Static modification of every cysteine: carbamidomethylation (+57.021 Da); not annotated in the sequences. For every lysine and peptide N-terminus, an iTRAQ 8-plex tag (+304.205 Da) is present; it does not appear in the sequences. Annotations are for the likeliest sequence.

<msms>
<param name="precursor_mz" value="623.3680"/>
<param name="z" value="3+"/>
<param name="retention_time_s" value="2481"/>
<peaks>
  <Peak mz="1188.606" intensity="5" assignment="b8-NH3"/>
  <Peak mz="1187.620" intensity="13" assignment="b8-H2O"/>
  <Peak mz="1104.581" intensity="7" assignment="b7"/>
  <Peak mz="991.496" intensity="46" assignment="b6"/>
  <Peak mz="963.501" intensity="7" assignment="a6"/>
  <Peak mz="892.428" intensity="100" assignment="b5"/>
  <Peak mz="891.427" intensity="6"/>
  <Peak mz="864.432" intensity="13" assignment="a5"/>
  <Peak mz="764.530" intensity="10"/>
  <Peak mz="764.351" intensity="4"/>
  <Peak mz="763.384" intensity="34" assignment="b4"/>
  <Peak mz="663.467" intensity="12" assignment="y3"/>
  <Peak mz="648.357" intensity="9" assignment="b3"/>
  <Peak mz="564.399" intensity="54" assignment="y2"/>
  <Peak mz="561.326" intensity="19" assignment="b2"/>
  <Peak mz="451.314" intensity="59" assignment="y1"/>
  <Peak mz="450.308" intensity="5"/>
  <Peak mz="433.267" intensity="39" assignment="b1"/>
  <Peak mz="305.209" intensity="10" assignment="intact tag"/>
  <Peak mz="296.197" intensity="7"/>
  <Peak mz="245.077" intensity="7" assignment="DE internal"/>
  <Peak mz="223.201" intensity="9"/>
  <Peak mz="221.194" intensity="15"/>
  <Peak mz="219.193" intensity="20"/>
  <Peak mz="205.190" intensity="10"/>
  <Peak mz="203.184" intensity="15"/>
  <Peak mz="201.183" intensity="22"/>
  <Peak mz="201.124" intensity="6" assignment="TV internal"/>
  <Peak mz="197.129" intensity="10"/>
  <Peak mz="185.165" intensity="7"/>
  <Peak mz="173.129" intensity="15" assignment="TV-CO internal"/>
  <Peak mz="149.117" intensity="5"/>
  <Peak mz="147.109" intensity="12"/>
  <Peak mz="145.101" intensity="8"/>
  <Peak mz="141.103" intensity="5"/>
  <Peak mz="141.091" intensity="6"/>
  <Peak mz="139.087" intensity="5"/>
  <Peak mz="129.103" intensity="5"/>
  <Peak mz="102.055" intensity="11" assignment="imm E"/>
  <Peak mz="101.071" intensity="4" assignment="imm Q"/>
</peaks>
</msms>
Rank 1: QQSDEVLTVIK (99%)
Intensity explained: 72%
Bonds covered: 10 of 10
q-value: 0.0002
Observed mass: 1867.082 Da
Order not fixed by the main ion series: none

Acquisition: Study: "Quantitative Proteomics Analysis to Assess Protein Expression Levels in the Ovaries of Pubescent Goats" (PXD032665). The sample was prepared from Capra hircus. The sample: strain: Anhui white goat; material: ovary; itraq mix: prepubertal and pubertal ovaries. The proteins had been digested by trypsin. For these measurements the instrument was Q Exactive HF.